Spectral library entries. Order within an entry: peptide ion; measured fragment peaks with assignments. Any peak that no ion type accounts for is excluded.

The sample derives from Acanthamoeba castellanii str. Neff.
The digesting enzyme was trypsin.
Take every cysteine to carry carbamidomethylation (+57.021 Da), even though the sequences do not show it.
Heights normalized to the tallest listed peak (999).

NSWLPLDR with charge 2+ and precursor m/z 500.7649
158.093 53 y1-NH3
159.092 860 immonium W
174.088 212 a2
175.119 480 y1
202.083 144 b2
298.177 88 y5-H2O^2+
370.148 145 b3-H2O
371.132 107 b3-NH3
388.161 410 b3
403.231 60 y3
483.257 111 y4-NH3
613.367 999 y5
799.448 741 y6
ID confidence: near certain, 98%

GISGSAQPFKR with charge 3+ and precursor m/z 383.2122
101.072 88 immonium Q
117.066 42 internal SG-CO
120.081 28 immonium F
143.118 929 a2
145.061 89 internal SG
159.077 39 internal SA
171.113 136 b2
175.119 134 y1
200.103 48 internal AQ
214.082 103 internal SGS-H2O
232.093 100 internal SGS
287.134 17 internal SAQ
303.130 54 internal SGSA
303.214 28 y2
373.223 18 internal PFK
450.283 44 y3
530.309 59 y4-NH3
547.336 999 y4
658.368 204 y5-NH3
675.395 199 y5
729.405 26 y6-NH3
746.431 196 y6
816.431 35 y7-NH3
833.464 190 y7
872.470 37 y8-H2O
890.482 143 y8
959.503 54 y9-H2O
977.516 310 y9
ID confidence: near certain, 99%

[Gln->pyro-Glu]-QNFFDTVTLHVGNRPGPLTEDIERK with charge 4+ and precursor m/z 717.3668
110.072 32 immonium H
120.081 527 immonium F
129.102 19 y1-H2O
201.124 24 internal TV
226.083 30 b2
345.156 87 a3
373.151 138 b3
492.222 23 a4
520.217 19 b4
545.342 43 y4
1410.772 23 y12
1524.811 21 y13
1581.838 378 y14
1680.904 368 y15
1817.966 725 y16
1931.043 219 y17
2032.090 516 y18
2113.141 56 y19-H2O
2131.162 202 y19
2214.192 50 y20-H2O
2232.210 398 y20
2329.229 268 y21-H2O
2347.239 999 y21
2476.290 146 y22-H2O
2494.309 585 y22
ID confidence: near certain, 99%

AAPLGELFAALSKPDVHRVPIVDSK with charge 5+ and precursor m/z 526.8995
115.087 242 a2
120.081 655 immonium F
129.103 330 y1-H2O
130.087 30 y1-NH3
143.082 176 b2
147.113 65 y1
157.134 66 internal AL-CO
183.150 184 internal PL-CO
185.129 29 internal AL
187.072 38 internal GE
191.118 28 internal FA-CO
211.145 111 internal PL
216.135 190 y2-H2O
219.113 35 internal FA
234.145 450 y2
268.167 48 internal PLG
290.150 29 internal FAA
300.156 82 internal LGE
349.170 45 y3
397.209 214 internal PLGE
448.238 31 y4
497.288 27 y13^3+
510.294 289 internal PLGEL
539.286 36 b6
652.365 42 b7
657.363 185 internal PLGELF
728.403 44 b21^3+
799.432 38 b8
990.051 42 y18^2+
1149.678 231 y10
1343.732 205 y12-H2O
1361.756 999 y12
1489.856 150 y13
1576.884 765 y14
1689.966 589 y15
1742.987 32 y16-H2O
1761.011 955 y16
1832.051 940 y17
1979.103 118 y18
2278.251 189 y21
ID confidence: near certain, 99%